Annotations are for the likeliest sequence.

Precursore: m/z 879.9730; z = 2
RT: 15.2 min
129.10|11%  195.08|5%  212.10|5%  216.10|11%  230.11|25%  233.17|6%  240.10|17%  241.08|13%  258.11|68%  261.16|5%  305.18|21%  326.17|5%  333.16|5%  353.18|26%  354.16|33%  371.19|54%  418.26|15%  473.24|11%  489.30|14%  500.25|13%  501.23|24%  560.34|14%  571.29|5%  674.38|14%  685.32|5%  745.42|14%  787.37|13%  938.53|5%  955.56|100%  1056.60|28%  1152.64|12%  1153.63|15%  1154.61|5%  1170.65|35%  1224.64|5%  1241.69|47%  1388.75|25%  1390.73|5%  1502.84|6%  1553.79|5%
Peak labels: {"305.18": "y3", "418.26": "y4", "489.30": "y5", "560.34": "y6", "674.38": "y7", "745.42": "y8", "955.56": "y10", "1056.60": "y11", "1170.65": "y12", "1241.69": "y13", "1388.75": "y14", "258.11": "b2", "371.19": "b3", "129.10": "y1-18", "938.53": "y10-17", "1152.64": "y12-18", "1153.63": "y12-17", "1224.64": "y13-17", "240.10": "b2-18", "241.08": "b2-17", "353.18": "b3-18", "354.16": "b3-17", "500.25": "b4-18", "501.23": "b4-17", "571.29": "b5-18", "685.32": "b6-18", "787.37": "b7-17", "230.11": "a2", "216.10": "internal NT", "233.17": "internal LF-28", "261.16": "internal LF", "333.16": "internal FAN"}
Best match: QELFANTPLANAALGTK (99%)
Mods: none
Molecular formula: C78H127N21O25
Precursor error: +0.1 ppm
Matched intensity: 94%
Backbone bonds with an ion: 12 of 16
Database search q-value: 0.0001
Measured neutral mass: 1757.931 Da
Residues whose order the peaks leave open: Q1-E2, P8-L9, G15-K17

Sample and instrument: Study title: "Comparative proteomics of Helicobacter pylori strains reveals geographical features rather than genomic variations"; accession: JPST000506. Sample conditions: organism: Helicobacter pylori. The protease here was trypsin.